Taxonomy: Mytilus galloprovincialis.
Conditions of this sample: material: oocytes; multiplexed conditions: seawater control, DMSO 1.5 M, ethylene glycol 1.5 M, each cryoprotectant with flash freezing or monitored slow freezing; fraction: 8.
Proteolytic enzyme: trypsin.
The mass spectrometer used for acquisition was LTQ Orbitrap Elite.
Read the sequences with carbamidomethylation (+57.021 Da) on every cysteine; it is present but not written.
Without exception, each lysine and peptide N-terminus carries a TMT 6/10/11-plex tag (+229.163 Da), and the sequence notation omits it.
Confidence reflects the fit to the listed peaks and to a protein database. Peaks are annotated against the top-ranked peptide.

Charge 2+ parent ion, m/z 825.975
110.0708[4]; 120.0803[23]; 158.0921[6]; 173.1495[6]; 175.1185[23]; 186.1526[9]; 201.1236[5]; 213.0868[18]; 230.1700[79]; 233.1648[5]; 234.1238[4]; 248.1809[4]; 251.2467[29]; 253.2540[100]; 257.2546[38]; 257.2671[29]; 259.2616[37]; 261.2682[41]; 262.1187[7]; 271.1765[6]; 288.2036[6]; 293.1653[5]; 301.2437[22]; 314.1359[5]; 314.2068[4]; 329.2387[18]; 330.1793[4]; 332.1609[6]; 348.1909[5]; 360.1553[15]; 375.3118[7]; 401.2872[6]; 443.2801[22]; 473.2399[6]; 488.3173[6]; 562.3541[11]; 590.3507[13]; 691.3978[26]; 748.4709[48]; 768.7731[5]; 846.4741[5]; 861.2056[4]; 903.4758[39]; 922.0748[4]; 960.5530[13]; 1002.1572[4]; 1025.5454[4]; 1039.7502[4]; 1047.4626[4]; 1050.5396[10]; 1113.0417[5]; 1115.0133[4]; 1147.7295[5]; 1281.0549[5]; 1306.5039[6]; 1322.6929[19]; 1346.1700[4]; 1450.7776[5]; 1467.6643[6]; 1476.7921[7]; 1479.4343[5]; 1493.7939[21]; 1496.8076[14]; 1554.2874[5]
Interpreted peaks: 175.1185 (y1 +R), 288.2036 (y2 +L), 401.2872 (y3 +L), 488.3173 (y4 +S), 748.4709 (y6 +FI), 960.5530 (y8 +PD), 1322.6929 (y11 +NFT), 329.2387 (b1 +V), 443.2801 (b2 +N), 590.3507 (b3 +F), 691.3978 (b4 +T), 903.4758 (b6 +PD), 1050.5396 (b7 +F), 158.0921 (y1-NH3), 271.1765 (y2-NH3), 846.4741 (y7-NH3), 301.2437 (a1), 562.3541 (a3), 314.1359 (internal-TPD), 314.2068 (internal-ISL), 330.1793 (internal-FIS-H2O), 348.1909 (internal-FIS), 360.1553 (internal-PDF), 473.2399 (internal-PDFI), 120.0803 (Imm-F), 230.1700 (tag ion)
Top hit: VNFTPDFISLLR, probability 0.99
PTMs: only the fixed ones; Molecular formula: C75[13C]4H124N17[15N]O20; Calculated mass: 1649.9344 Da; Cleavages seen: 10 of 11; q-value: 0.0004; Protein: Clathrin heavy chain (MGAL_10B026917, A0A8B6GYC9); Location: 514-525; Taxon: Mytilus galloprovincialis; Order not fixed by the main ion series: P5-D6